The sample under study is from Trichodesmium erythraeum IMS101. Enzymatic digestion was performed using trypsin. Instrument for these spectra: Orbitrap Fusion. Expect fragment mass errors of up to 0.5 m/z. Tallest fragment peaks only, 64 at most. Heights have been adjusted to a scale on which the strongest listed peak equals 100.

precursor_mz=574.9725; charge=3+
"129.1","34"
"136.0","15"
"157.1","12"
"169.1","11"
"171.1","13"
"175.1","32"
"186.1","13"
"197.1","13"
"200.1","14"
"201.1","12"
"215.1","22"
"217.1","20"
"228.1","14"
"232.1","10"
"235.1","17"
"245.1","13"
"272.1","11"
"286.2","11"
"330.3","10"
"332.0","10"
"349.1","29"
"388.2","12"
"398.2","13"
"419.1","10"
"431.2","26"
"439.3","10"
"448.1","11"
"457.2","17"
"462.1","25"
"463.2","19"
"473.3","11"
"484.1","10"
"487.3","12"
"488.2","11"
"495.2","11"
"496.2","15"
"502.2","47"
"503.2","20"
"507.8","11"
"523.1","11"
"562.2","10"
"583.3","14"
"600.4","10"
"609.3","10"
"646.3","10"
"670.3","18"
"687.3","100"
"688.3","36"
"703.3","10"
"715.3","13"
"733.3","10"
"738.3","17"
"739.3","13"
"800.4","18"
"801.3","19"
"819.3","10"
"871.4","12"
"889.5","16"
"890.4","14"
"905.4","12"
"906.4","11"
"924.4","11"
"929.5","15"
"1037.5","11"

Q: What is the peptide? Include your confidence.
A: GKPHNLFELNAAQQR [0.99]

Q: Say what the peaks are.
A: y6+ at 687.3; y4+ at 502.2; y6+ isotope at 688.3; y1+ at 175.1; y3+ at 431.2; b8++ at 462.1; y4+ isotope at 503.2; y7+ at 800.4; y6-NH3+ at 670.3; y8+ at 929.5; b2+ at 186.1; b7++ at 398.2; b8-H2O+ at 905.4; y1-H2O+ at 157.1

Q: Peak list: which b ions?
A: b2, b7 and b8.